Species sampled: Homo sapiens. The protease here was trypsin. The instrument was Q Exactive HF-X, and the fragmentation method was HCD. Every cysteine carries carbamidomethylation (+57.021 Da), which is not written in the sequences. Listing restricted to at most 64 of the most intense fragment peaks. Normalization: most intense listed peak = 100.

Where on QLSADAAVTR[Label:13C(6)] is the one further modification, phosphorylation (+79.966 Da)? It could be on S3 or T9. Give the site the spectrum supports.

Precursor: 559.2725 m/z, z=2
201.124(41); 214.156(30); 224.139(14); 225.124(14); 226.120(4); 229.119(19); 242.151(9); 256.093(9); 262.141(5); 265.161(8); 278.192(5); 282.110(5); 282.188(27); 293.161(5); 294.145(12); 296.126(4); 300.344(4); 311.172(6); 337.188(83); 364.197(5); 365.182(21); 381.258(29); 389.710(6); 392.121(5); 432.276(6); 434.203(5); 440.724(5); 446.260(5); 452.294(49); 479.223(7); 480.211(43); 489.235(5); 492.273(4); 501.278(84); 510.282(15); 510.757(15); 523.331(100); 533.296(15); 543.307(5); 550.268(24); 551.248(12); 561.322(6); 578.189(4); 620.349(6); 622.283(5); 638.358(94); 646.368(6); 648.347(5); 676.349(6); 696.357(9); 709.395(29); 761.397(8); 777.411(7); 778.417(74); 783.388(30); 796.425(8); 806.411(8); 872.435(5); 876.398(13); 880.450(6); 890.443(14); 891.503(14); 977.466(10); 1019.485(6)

y4 at 452.294, y5 at 523.331 and y6 at 638.358 can be matched with the modification on S3, but not with it on T9. So it is S3: QLS[Phospho]ADAAVTR[Label:13C(6)].

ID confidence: 99%
Assigned peaks: 201.12 = internal VT, 214.16 = a2, 224.14 = b2-18, 225.12 = b2-17, 242.15 = b2, 265.16 = y2-17, 282.19 = y2, 311.17 = b3-98, 381.26 = y3, 389.71 = y8-98(2+), 392.12 = b3-17, 452.29 = y4, 510.28 = p-98(2+), 523.33 = y5, 550.27 = p-18(2+), 578.19 = b5-17, 620.35 = y6-18, 638.36 = y6, 709.40 = y7, 778.42 = y8-98, 876.40 = y8, 891.50 = y9-98